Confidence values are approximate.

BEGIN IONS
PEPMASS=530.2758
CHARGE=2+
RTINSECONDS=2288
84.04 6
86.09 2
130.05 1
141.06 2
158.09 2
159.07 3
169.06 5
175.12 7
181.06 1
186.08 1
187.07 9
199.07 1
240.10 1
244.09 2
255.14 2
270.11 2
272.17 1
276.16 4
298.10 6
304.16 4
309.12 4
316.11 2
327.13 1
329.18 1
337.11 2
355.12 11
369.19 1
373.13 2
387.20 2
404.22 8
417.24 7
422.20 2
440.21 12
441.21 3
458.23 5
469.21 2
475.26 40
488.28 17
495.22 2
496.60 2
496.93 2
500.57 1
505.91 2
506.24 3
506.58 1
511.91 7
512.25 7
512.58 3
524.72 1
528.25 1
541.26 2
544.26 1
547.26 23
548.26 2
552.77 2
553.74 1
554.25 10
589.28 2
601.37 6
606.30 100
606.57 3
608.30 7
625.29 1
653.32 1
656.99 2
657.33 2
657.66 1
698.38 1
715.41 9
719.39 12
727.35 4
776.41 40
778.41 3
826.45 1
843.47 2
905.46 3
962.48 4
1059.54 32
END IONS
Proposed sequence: ESQNLAIER
How sure: 90%
Alternative assignments: n/a
Modified residues: none
Elemental formula: C43H74N14O17
Calculated monoisotopic mass: 1058.5356 Da
Explained intensity: 20%
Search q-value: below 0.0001
Protein match: Vitamin B12-dependent ribonucleotide reductase (CPM_1941, A0A1N5WV52)
Species: Cuniculiplasma divulgatum
Fragment ions: y1 = 175.12, b2-H2O = 199.07, y2 = 304.16, b3-H2O = 327.13, y3 = 417.24, y4 = 488.28, b5-H2O = 554.25, y5 = 601.37, b6-H2O = 625.29, y6-NH3 = 698.38, y6 = 715.41, y7-NH3 = 826.45, y7 = 843.47, p = 1059.54

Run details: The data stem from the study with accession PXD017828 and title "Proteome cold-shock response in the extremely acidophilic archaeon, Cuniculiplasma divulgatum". Sample species: Cuniculiplasma divulgatum. Conditions of this sample: strain: S5 (JCM 30642T); material: cells; medium: modified DSMZ medium 88. The protease here was trypsin.